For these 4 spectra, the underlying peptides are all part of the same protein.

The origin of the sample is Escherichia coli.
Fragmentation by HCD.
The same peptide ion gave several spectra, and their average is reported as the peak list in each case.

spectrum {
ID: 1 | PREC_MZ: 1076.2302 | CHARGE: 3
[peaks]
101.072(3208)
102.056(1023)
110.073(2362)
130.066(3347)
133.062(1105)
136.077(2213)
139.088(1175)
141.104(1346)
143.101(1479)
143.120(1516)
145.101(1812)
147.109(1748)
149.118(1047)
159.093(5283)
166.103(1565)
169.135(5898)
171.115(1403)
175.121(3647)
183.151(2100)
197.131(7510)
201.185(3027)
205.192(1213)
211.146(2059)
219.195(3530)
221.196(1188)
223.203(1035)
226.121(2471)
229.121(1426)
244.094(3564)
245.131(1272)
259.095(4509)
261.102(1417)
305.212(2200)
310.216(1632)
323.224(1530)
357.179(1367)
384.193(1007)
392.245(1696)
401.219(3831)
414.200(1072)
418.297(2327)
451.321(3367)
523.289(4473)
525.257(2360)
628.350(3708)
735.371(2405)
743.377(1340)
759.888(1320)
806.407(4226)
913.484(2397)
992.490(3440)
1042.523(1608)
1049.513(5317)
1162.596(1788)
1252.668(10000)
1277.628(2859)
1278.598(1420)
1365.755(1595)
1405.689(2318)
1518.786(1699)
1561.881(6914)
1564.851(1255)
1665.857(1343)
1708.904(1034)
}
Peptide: [iTRAQ8plex]-SMPDAWGIDQLFPVLPLEGLDQVPER
Probability correct: 99%
Fragment assignments: 101.072 Imm-Q, 102.056 Imm-E, 143.120 internal GI-CO, 159.093 Imm-W, 169.135 internal PV-CO, 171.115 internal GI, 175.121 y1, 183.151 internal LP-CO, 197.131 internal PV, 211.146 internal LP, 229.121 internal ID, 244.094 internal DQ, 245.131 internal FP, 305.212 cleaved tag, 310.216 internal PVL, 357.179 internal IDQ, 384.193 y3-NH3, 392.245 b1, 401.219 y3, 414.200 internal GIDQ, 523.289 b2, 628.350 y5, 735.371 b4, 743.377 y6, 806.407 b5, 913.484 y8, 992.490 b6, 1042.523 y9, 1049.513 b7, 1162.596 b8, 1252.668 y11, 1277.628 b9, 1365.755 y12, 1405.689 b10, 1518.786 b11, 1561.881 y14, 1665.857 b12

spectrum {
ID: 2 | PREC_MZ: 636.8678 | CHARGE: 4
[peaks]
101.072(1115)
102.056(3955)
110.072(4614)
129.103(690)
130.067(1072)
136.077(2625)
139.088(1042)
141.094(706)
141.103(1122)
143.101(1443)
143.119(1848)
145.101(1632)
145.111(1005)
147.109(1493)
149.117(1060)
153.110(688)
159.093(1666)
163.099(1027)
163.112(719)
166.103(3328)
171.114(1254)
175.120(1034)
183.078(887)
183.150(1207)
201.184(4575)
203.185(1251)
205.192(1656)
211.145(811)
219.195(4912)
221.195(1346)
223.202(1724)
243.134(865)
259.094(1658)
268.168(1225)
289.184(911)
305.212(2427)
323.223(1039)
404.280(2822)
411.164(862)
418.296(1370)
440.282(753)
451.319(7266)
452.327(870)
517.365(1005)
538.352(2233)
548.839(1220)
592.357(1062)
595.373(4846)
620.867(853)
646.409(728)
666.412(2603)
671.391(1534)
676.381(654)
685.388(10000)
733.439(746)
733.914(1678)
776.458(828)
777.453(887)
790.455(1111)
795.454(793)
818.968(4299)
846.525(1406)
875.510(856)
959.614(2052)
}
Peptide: [iTRAQ8plex]-VIESLIHSGEPLGLEAGSK[iTRAQ8plex]
Probability correct: 99%
Fragment assignments: 102.056 Imm-E, 110.072 Imm-H, 143.119 internal LG-CO, 171.114 internal LG, 183.150 internal PL-CO, 211.145 internal PL, 243.134 internal IE, 268.168 internal PLG, 289.184 y3-H2O 2+, 305.212 cleaved tag, 404.280 b1, 411.164 internal HSGE, 451.319 y1, 452.327 y1 M+1, 517.365 b2, 538.352 y2, 548.839 b7 2+, 592.357 b8 2+, 595.373 y3, 620.867 b9 2+, 646.409 b3, 666.412 y4, 676.381 b10-H2O 2+, 685.388 b10 2+, 733.439 b4, 733.914 b11 2+, 790.455 b12 2+, 795.454 y5, 818.968 b13 2+, 846.525 b5, 875.510 b14 2+, 959.614 b6

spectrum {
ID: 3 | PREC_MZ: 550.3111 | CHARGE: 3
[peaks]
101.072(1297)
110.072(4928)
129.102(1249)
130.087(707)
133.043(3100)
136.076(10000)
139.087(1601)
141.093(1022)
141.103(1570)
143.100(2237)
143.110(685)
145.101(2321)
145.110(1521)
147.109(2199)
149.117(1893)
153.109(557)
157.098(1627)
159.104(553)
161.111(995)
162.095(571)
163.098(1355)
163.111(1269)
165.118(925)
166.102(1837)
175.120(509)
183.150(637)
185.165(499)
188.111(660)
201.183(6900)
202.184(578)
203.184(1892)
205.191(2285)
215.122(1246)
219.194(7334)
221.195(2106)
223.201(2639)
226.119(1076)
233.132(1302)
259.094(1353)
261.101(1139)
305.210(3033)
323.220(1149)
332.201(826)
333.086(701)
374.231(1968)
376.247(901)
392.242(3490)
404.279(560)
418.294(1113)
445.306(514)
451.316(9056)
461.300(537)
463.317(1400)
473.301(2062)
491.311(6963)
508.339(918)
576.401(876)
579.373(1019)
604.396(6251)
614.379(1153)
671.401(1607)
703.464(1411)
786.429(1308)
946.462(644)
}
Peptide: [iTRAQ8plex]-SVIVC[Carbamidomethyl]N[Deamidated]GYK[iTRAQ8plex]
Probability correct: 99%
Fragment assignments: 133.043 Imm-C(cam), 136.076 Imm-Y, 305.210 cleaved tag, 333.086 internal C[Carbamidomethyl]N[Deamidated]G, 392.242 b1, 451.316 y1, 463.317 a2, 473.301 b2-H2O, 491.311 b2, 576.401 a3, 604.396 b3, 614.379 y2, 671.401 y3, 703.464 b4, 786.429 y4, 946.462 y5

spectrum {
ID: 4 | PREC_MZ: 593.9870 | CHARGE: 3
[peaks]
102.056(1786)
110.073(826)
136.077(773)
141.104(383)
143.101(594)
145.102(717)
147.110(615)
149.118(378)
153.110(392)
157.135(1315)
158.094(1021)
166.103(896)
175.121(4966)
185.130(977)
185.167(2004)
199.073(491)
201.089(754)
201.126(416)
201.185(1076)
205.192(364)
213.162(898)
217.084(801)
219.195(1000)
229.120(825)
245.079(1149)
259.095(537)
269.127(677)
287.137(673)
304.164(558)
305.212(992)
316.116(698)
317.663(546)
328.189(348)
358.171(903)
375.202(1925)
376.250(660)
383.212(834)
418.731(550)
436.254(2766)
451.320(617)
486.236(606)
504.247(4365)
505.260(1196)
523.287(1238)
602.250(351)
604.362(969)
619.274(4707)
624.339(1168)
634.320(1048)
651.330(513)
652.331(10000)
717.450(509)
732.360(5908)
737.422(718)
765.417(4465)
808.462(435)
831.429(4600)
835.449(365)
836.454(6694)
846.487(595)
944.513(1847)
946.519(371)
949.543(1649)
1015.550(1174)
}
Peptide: [iTRAQ8plex]-MSEIAIVLDEAER
Probability correct: 99%
Fragment assignments: 102.056 Imm-E, 157.135 internal IA-CO, 158.094 y1-NH3, 175.121 y1, 185.130 internal IA, 185.167 internal IV-CO, 199.073 internal SE-H2O, 201.089 internal EA, 201.126 internal LD-CO, 213.162 internal IV, 217.084 internal SE, 229.120 internal LD, 245.079 internal DE, 287.137 y2-NH3, 304.164 y2, 305.212 cleaved tag, 316.116 internal DEA, 328.189 internal VLD, 375.202 y3, 436.254 b1, 486.236 y4-H2O, 504.247 y4, 523.287 b2, 602.250 y5-NH3, 619.274 y5, 624.339 a3, 634.320 b3-H2O, 652.331 b3, 732.360 y6, 737.422 a4, 765.417 b4, 808.462 a5, 831.429 y7, 836.454 b5, 944.513 y8, 949.543 b6, 1015.550 y9

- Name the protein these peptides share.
  Biosynthetic arginine decarboxylase (speA, P21170).

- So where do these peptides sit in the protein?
  VIESLIHSGEPLGLEAGSK (134-152), SVIVCNGYK (167-175), MSEIAIVLDEAER (200-212), SMPDAWGIDQLFPVLPLEGLDQVPER (494-519).

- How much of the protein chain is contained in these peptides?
  Coverage 10% (67/658 residues).